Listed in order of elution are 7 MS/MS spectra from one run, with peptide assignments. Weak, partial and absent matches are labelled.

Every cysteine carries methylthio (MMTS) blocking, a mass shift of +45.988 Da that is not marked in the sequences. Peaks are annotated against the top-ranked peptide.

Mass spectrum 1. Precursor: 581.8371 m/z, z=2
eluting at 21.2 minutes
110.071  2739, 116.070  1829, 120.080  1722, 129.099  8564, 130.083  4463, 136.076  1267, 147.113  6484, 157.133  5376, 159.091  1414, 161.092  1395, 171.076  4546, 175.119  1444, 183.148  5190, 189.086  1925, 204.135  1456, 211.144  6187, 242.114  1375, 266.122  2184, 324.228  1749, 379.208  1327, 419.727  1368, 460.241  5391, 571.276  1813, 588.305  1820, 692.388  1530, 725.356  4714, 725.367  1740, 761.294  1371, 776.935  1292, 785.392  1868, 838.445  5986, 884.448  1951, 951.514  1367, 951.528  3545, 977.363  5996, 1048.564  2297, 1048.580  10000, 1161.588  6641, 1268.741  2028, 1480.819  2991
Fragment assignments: y1 = 147.113; y4 = 460.241; y5 = 588.305; y6 = 725.356; y7 = 838.445; y7^2 = 419.727; y8 = 951.528; y9 = 1048.580; b2 = 211.144; b3 = 324.228; y5-NH3 = 571.276; a2 = 183.148; int LHQ = 379.208; immonium H = 110.071
Plausible peptides: {"LPILHQPSEK picked at isotope +1": "almost certain, 99%"}
Elemental formula: C53H88N14O15
Calculated monoisotopic mass: 1160.6554 Da
Intensity explained: 45%
Residues the ladder does not order: P7-E9

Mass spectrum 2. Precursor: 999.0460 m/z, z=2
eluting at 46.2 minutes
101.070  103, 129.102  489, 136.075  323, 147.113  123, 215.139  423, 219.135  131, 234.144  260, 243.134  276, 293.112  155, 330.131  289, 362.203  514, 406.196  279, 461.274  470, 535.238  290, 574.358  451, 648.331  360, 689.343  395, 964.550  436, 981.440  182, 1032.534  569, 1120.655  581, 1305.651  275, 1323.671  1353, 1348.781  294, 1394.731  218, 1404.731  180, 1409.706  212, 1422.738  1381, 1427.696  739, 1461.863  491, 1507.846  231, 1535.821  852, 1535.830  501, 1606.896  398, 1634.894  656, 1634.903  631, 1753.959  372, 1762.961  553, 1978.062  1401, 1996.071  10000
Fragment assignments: y1 = 147.113; y2 = 234.144; y3 = 362.203; y4 = 461.274; y5 = 574.358; y9 = 964.550; y10 = 1120.655; y12 = 1348.781; y13 = 1461.863; y15 = 1753.959; b2 = 243.134; b3 = 406.196; b4 = 535.238; b5 = 648.331; b8 = 1032.534; b11 = 1323.671; b12 = 1422.738; b13 = 1535.821; b14 = 1634.894; b15 = 1762.961; y1-H2O = 129.102; b11-H2O = 1305.651; b12-H2O = 1404.731; a2 = 215.139; a14 = 1606.896; int YE = 293.112; immonium Q = 101.070; immonium Y = 136.075
Plausible peptides: {"EIYELLDRPGHVLVQSK picked at isotope +1": "almost certain, 99%"}
Elemental formula: C90H146N24O27
Calculated monoisotopic mass: 1995.0789 Da
Intensity explained: 46%
Residues the ladder does not order: E1-I2, L6-D7, P9-H11

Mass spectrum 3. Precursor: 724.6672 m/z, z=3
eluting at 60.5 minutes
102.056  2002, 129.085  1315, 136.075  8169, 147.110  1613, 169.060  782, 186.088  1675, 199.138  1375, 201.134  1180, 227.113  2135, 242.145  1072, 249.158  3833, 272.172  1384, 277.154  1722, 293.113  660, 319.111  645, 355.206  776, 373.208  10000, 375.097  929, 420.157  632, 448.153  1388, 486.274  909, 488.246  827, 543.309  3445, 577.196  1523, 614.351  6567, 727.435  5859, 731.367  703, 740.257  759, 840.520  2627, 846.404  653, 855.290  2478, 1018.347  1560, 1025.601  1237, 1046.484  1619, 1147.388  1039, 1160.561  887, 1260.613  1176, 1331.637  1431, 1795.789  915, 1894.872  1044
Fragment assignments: y2 = 272.172; y4 = 488.246; y6 = 731.367; y9 = 1046.484; y11 = 1260.613; y16 = 1795.789; y17 = 1894.872; b2 = 277.154; a2 = 249.158; int ATLS = 373.208; immonium E = 102.056; immonium Y = 136.075
Plausible peptides: {"LYVDSCIATLSNNKDSEPR picked at isotope +1": "about even, 40%", "LYVDSCIATLSDNKDSEPR": "less likely, 15%"}

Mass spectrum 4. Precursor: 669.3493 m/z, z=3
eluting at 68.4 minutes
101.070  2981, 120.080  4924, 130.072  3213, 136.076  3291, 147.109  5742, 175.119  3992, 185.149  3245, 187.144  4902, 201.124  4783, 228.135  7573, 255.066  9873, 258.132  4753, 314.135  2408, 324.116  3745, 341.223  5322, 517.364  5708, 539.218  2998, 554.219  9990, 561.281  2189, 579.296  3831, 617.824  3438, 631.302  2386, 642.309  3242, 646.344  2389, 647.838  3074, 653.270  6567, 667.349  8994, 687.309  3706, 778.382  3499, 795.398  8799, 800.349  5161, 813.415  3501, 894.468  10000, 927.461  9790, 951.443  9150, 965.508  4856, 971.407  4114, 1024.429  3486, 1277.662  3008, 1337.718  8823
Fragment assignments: y1 = 175.119; y5 = 667.349; y6 = 795.398; y7 = 894.468; y8 = 965.508; b8 = 813.415; b9 = 927.461; y6-NH3 = 778.382; immonium Q = 101.070; immonium Y = 136.076
Plausible peptides: {"LPMGITAENLAVQYEISR picked at isotope +1": "about even, 60%", "IPMGITAENLAVQYEISR picked at isotope +1": "less likely, 30%"}

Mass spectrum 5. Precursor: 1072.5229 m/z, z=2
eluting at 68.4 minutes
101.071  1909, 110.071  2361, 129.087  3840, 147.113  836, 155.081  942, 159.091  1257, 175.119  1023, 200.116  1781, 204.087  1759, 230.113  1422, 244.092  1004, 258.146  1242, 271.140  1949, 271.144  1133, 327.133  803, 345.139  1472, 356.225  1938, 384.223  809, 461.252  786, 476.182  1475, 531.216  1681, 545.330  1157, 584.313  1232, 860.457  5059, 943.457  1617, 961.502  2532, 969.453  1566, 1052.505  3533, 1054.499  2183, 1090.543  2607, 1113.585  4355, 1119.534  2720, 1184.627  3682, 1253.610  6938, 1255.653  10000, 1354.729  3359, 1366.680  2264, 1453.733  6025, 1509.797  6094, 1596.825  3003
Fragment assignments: y1 = 147.113; y5 = 545.330; y8 = 860.457; y9 = 961.502; y10 = 1090.543; y11 = 1253.610; y12 = 1366.680; y13 = 1453.733; b4 = 476.182; int TQD-H2O = 327.133; int TQD = 345.139; immonium Q = 101.071
Plausible peptides: {"MTQDTLSIYETPSMGLLDK picked at isotope +1": "almost certain, 99%"}
Elemental formula: C92H151N21O33S2
Calculated monoisotopic mass: 2142.0225 Da
Intensity explained: 33%
Residues the ladder does not order: M1-D4, T5-L6, P12-M14, G15-D18

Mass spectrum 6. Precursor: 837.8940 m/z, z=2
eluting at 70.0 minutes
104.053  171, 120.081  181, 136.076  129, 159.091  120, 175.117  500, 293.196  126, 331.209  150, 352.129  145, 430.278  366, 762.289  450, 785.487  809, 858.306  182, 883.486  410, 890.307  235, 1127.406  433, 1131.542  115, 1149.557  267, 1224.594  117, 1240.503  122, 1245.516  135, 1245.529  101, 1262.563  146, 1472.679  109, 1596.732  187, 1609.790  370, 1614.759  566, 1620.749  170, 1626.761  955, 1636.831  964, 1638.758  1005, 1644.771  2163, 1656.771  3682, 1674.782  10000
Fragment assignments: y1 = 175.117; y3 = 331.209; y4 = 430.278; y7 = 785.487; y12 = 1224.594; b3 = 352.129; b9 = 890.307; b12 = 1245.516; y11-H2O = 1149.557; prec = 1674.782; immonium M = 104.053; immonium Y = 136.076
Plausible peptides: {"GYMVGSAADLLEVGVR and a calcium ion in place of two protons (+37.947 Da), position not fixed by the fragments": "about even, 40%"}

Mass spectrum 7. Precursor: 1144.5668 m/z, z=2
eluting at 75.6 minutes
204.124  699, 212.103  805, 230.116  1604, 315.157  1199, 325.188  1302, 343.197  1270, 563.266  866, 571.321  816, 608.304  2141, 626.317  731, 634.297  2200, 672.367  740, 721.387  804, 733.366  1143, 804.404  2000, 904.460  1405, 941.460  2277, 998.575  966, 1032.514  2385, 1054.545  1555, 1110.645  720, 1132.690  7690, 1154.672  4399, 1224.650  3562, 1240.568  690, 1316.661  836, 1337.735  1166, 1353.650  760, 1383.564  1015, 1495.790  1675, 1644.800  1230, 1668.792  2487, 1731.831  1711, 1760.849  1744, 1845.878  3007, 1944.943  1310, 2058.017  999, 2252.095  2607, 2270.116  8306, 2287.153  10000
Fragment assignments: y6 = 634.297; y7 = 733.366; y8 = 804.404; y9 = 941.460; y10 = 1054.545; y12 = 1224.650; y13 = 1337.735; y15 = 1495.790; y16 = 1644.800; y17 = 1731.831; y18 = 1845.878; y19 = 1944.943; y20 = 2058.017; b2 = 230.116; b3 = 343.197; b2-H2O = 212.103; b3-H2O = 325.188; b6-NH3 = 626.317
Plausible peptides: {"QTIVNSCGTIGLLHAVANNMGK picked at isotope +1": "almost certain, 99%"}
Elemental formula: C95H163N29O30S3
Calculated monoisotopic mass: 2286.1283 Da
Intensity explained: 36%
Residues the ladder does not order: Q1-T2, G8-T9, G11-L12, A17-K22

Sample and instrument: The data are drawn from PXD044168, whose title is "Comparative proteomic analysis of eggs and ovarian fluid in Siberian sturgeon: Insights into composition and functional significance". The sample was prepared from Acipenser baerii. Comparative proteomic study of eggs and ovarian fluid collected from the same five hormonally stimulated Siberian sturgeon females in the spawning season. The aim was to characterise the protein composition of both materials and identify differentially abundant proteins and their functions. Cleaved with trypsin. The data come from Orbitrap Exploris 480.